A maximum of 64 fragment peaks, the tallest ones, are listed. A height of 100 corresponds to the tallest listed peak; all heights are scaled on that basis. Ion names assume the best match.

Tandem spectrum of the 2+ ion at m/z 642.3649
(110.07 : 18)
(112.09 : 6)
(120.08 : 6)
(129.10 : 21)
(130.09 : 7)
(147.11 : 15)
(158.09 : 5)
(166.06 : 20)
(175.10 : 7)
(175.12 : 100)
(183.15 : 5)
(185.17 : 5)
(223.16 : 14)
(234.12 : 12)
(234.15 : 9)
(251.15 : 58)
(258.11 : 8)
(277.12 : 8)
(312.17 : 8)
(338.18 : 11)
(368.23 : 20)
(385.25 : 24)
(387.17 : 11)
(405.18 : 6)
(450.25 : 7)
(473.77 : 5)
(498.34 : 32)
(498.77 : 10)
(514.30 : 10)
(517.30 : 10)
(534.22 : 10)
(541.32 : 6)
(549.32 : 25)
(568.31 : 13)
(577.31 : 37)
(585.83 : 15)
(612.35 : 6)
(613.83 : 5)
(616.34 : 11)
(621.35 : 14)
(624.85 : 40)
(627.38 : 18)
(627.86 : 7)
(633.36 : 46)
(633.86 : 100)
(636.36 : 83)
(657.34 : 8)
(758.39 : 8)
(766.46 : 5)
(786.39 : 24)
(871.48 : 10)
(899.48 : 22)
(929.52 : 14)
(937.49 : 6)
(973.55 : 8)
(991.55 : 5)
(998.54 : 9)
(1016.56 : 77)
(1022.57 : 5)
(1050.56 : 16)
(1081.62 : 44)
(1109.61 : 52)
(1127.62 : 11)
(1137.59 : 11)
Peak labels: {"175.12": "y1 +R", "385.25": "y3 +PI", "498.34": "y4 +L", "627.38": "y5 +E", "473.77": "y7^2 +YR", "517.30": "y8^2 +S", "585.83": "y9^2 +H", "251.15": "b2 +LH", "338.18": "b3 +S", "657.34": "b5 +YR", "786.39": "b6 +E", "899.48": "b7 +L", "450.25": "b7^2", "498.77": "b8^2 +P", "1109.61": "b9 +I", "158.09": "y1-17", "368.23": "y3-17", "766.46": "y6-17", "929.52": "y7-17", "1016.56": "y8-17", "577.31": "y9-17^2", "223.16": "a2", "758.39": "a6", "871.48": "a7", "1081.62": "a9", "633.36": "prec-18^2", "633.86": "prec-17^2", "110.07": "immonium H", "112.09": "immonium R-17"}
Top candidate: LHSYRELPIR
Posterior probability: 99%
Formula: C58H94N18O15
Calculated mass: 1282.7146 Da
Mass error: +0.5 ppm
Explained intensity: 64%
Bond coverage: 8 of 9
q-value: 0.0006
Observed mass: 1282.715 Da
Residues whose order the peaks leave open: Y4-R5

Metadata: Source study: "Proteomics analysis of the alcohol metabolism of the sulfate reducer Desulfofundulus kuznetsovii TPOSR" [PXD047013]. Species sampled: Desulfofundulus sp. TPOSR. Sample details: strain: TPOSR (DSM 110707); genome: GCF_011393055.1; material: cells; treatment: lactate (20 mM) as electron donor; time: mid-exponential phase. Proteins were cut into peptides with trypsin. Precursors were fragmented using HCD; instrument: Orbitrap Exploris 480.